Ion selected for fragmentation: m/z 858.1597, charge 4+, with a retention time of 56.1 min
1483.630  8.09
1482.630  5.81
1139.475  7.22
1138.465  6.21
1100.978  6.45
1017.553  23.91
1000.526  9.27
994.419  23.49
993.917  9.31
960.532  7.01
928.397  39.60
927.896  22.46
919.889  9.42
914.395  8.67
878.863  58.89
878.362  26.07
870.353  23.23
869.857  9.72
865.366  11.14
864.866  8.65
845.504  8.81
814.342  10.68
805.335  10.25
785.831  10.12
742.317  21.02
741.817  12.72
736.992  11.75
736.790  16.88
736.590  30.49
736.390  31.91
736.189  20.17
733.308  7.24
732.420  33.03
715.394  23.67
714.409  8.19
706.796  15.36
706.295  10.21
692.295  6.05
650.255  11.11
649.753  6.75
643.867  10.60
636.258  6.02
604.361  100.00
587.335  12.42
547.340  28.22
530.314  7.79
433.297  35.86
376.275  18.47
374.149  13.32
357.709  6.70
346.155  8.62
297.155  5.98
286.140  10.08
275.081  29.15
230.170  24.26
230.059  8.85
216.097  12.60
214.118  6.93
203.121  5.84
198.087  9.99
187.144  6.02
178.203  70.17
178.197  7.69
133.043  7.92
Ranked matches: {"C[Carbamidomethyl]NVSNTHTSHC[Carbamidomethyl]LASGEVMVNTLGDLQGNGK[TMT6plex]": "firm, 99%"}
Chemical formula: C136[13C]4H230N43[15N]O50S3; Theoretical neutral mass: 3428.6074 Da; Precursor error: +0.7 ppm; Intensity explained: 58%; Backbone bonds with an ion: 16 of 29; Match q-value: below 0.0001; Protein: Selenium-binding protein 2 (Selenbp2, Q63836); Species: Mus musculus; Neutral mass: 3428.610 Da
Explained peaks: {"a_1": 133.043, "int NT-H2O": 198.087, "int NV": 214.118, "int NT": 216.097, "whole tag": 230.170, "b_2": 275.081, "int GEV": 286.140, "a_3": 346.155, "b_3": 374.149, "y_1": 376.275, "y_2": 433.297, "y_3-NH3": 530.314, "y_3": 547.340, "y_4-NH3": 587.335, "y_4": 604.361, "b_11++": 649.753, "b_12++": 706.295, "b_12++ isotope": 706.796, "y_5-NH3": 715.394, "y_5": 732.420, "b_13-NH3++": 733.308, "b_13++": 741.817, "b_13++ isotope": 742.317, "b_15-NH3++": 805.335, "y_6": 845.504, "b_16++": 878.362, "b_17++": 927.896, "b_17++ isotope": 928.397, "y_7": 960.532, "y_8-NH3": 1000.526, "y_8": 1017.553, "b_10": 1138.465, "b_10 isotope": 1139.475, "b_13": 1482.630, "b_13 isotope": 1483.630}

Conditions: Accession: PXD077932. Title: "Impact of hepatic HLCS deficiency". Sample origin: Mus musculus. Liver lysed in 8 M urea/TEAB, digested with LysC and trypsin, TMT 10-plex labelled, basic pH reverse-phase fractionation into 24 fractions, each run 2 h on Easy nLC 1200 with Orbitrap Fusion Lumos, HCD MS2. Protein cleavage by trypsin. The fragmentation method was HCD, and the measurements were made on Orbitrap Fusion Lumos.